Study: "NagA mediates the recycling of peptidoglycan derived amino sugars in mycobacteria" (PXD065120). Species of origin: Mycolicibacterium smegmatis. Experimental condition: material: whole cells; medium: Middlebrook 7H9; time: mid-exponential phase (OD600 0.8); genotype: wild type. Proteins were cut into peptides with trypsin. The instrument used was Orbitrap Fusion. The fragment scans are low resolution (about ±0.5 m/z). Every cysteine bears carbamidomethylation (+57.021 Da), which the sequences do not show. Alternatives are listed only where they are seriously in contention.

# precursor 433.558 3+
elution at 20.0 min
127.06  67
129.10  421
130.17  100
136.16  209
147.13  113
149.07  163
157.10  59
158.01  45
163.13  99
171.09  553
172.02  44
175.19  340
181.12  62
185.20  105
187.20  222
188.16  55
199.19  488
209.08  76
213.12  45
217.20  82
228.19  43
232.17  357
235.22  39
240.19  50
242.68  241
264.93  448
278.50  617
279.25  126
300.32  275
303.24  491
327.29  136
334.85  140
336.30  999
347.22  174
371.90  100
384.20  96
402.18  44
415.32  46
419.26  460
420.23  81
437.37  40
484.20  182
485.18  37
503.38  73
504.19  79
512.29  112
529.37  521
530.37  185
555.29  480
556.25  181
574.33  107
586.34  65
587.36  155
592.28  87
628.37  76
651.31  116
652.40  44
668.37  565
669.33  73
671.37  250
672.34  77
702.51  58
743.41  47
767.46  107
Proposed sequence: RFDHDVPEKR
Certainty: firm, 99%
PTMs: none; Bond coverage: 6 of 9; Order not fixed by the main ion series: R1-D3, P7-E8
Peak assignments: 336.30: b5²⁺, 529.37: y4, 303.24: y2, 419.26: b3, 129.10: a1, 175.19: y1, 671.37: b5, 530.37: y4 M+1, 512.29: y4-NH3, 420.23: b3 M+1, 672.34: b5 M+1, 628.37: y5, 743.41: y6, 415.32: y3-NH3, 402.18: b3-NH3